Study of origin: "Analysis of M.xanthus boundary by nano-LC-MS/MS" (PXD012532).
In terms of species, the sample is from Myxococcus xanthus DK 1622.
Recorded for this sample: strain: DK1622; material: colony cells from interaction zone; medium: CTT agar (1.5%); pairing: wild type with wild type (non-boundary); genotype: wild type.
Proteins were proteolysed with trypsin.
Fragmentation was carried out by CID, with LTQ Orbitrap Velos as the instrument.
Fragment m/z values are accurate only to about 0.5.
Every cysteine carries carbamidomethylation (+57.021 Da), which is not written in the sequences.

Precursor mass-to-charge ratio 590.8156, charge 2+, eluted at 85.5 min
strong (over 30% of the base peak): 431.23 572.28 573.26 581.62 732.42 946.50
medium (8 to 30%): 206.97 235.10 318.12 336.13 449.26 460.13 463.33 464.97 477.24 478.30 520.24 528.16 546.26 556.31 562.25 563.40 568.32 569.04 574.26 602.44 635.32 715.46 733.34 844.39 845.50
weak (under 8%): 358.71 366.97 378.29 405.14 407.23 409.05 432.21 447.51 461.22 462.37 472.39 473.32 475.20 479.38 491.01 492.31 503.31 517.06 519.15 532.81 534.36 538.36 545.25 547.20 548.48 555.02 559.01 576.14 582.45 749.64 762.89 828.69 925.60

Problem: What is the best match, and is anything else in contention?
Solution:
#1 SFTLPDLPYK (99%)

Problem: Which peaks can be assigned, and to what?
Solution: 407.23 = y3, 520.24 = y4, 635.32 = y5, 732.42 = y6, 845.50 = y7, 946.50 = y8, 235.10 = b2, 336.13 = b3, 449.26 = b4, 546.26 = b5, 503.31 = y4-NH3, 318.12 = b3-H2O, 431.23 = b4-H2O, 206.97 = a2, 581.62 = p-H2O²⁺, 547.20 = b5+i, 733.34 = y6+i

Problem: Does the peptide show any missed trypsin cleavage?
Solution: Missed sites: 0.

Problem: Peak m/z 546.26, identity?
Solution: The ion at m/z 546.26 is b5, corresponding to the first 5 residues (SFTLP), charge 1+.

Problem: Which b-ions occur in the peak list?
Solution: b2, b3, b4 and b5.

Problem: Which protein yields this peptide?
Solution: Superoxide dismutase (sodB, Q1D2Y6), residues 2 to 11.